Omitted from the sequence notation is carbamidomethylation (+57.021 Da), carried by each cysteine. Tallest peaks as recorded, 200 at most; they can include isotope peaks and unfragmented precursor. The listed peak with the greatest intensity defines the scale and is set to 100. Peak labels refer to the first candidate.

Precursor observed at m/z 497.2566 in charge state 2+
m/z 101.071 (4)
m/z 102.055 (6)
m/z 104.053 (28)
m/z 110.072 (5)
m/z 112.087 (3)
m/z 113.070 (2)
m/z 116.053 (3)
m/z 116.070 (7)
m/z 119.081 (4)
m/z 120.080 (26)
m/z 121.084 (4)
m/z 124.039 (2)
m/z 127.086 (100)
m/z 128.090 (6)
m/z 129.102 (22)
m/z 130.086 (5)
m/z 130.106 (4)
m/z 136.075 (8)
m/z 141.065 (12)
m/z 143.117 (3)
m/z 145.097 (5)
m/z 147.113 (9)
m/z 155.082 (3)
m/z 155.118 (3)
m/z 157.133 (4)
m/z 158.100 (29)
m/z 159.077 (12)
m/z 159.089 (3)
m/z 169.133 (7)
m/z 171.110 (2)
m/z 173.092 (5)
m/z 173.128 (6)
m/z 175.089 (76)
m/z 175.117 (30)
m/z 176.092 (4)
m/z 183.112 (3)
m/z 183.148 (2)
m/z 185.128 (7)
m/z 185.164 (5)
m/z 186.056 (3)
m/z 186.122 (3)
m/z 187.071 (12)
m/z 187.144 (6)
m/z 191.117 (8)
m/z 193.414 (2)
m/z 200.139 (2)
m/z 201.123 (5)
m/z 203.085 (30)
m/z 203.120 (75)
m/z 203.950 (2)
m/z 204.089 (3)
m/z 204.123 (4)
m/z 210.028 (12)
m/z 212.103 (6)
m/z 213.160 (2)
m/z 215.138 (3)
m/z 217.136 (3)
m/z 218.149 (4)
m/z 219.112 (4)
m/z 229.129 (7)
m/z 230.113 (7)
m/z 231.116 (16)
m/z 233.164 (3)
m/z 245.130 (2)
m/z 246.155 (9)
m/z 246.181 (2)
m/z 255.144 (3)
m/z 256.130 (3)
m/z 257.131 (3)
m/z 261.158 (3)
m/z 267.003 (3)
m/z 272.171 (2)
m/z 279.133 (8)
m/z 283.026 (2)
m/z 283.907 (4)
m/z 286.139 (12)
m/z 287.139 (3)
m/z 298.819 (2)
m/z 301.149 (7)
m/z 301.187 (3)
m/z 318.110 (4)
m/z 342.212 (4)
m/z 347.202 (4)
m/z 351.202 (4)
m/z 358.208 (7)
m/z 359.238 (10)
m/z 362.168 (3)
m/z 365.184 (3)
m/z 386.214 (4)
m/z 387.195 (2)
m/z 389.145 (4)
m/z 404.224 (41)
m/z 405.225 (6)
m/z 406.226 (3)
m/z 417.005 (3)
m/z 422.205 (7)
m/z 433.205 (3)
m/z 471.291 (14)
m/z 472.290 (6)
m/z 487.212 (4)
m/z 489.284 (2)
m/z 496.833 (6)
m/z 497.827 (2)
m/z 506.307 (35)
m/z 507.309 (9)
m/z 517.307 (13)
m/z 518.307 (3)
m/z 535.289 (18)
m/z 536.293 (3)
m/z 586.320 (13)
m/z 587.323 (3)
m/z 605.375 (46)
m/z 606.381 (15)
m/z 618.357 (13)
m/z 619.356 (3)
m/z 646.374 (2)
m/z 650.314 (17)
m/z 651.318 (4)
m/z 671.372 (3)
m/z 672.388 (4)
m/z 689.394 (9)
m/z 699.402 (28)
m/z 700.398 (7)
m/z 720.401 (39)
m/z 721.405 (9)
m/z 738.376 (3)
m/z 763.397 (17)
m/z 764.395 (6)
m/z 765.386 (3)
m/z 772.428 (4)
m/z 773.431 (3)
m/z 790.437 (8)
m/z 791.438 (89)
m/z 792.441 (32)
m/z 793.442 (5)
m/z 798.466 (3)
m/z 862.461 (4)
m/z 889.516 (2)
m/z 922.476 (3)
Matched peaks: y(1) (147.113) | y(2) (218.149) | y(3) (365.184) | y(4) (422.205) | y(5) (535.289) | y(6) (650.314) | y(7) (763.397) | y(8) (862.461) | b(2) (231.116) | y(1)-H2O (129.102) | y(1)-NH3 (130.086) | y(2)-H2O (200.139) | y(2)-NH3 (201.123) | y(3)-CH4SO (301.187) | y(4)-CH4SO (358.208) | y(5)-CH4SO (471.291) | y(6)-CH4SO (586.320) | y(7)-CH4SO (699.402) | y(8)-CH4SO (798.466) | a(2) (203.120) | imm M (104.053) | y(1)-H2O M+1 (130.106) | a(2) M+1 (204.123) | y(5)-CH4SO M+1 (472.290) | y(5) M+1 (536.293) | y(6)-CH4SO M+1 (587.323) | y(6) M+1 (651.318) | y(7) M+1 (764.395)
Candidate: MVIDLGM[Oxidation]AK - confident
Mods: oxidation on M7 | Elemental formula: C42H76N10O13S2 | Calculated monoisotopic mass: 992.5035 Da | Intensity explained: 24% | Cleavages seen: 8 of 8 | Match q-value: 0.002 | Measured neutral mass: 992.499 Da

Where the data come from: Enzymatic digestion was performed using trypsin. For these measurements the instrument was Q Exactive HF-X.